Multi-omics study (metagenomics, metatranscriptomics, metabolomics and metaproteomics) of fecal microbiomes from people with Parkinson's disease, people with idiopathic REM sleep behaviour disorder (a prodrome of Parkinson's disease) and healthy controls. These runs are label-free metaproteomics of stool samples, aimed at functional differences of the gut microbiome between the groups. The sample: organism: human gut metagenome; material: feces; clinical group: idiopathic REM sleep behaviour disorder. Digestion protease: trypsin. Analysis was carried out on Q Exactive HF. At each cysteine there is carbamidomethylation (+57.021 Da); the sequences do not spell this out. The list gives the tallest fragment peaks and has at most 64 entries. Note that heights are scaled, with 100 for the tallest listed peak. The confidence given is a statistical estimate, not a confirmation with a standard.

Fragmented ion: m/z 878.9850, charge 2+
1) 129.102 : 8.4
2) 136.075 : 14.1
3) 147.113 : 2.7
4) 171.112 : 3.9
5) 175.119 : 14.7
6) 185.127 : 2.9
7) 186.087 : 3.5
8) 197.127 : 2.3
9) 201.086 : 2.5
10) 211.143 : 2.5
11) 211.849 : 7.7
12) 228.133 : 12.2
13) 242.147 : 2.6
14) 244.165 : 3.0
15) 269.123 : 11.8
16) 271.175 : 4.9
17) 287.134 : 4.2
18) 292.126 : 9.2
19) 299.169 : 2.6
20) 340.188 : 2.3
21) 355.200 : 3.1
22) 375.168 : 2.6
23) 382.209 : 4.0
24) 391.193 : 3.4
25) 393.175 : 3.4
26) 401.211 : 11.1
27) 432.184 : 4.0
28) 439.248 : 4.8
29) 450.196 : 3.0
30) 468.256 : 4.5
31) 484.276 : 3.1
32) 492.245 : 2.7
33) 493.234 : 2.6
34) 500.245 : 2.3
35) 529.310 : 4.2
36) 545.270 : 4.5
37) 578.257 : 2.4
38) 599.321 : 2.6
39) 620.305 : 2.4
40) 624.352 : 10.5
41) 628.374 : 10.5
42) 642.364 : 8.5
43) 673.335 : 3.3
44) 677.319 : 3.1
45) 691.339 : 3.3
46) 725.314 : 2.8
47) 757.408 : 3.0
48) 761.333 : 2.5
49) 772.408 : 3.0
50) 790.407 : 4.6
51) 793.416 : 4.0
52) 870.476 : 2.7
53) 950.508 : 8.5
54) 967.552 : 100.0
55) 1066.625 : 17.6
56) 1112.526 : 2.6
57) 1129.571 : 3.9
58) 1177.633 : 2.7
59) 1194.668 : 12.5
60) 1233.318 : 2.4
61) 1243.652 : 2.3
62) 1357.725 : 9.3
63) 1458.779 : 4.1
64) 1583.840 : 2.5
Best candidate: IGGATYQVPIEVKPER
Reliability: 0.99
Other candidates: nothing close
Mods: none
Formula: C79H129N21O24
Calculated mass: 1755.9519 Da
Precursor error: +2.0 ppm
Share of listed intensity explained: 72%
Cleavages seen: 12 of 15
Observed mass: 1755.955 Da
Fragment annotation: 967.552 -> y8 | 1066.625 -> y9 | 175.119 -> y1 | 136.075 -> imm(Y) | 1194.668 -> y10 | 228.133 -> b3 | 401.211 -> y3 | 628.374 -> y5 | 1357.725 -> y11 | 292.126 -> internal YQ | 950.508 -> y8-NH3 | 271.175 -> a4 | 790.407 -> b8 | 545.270 -> b6-H2O | 529.310 -> y4 | 287.134 -> y2-NH3 | 1458.779 -> y12 | 382.209 -> b5-H2O | 171.112 -> b2 | 1129.571 -> b11 | 186.087 -> internal GGA | 391.193 -> internal YQV | 393.175 -> internal TYQ | 691.339 -> b7 | 673.335 -> b7-H2O | 484.276 -> y8++ | 772.408 -> b8-H2O | 757.408 -> y6 | 1177.633 -> y10-NH3 | 492.245 -> internal TYQV | 870.476 -> precursor-NH3++ | 299.169 -> b4 | 211.143 -> internal PI | 197.127 -> internal VP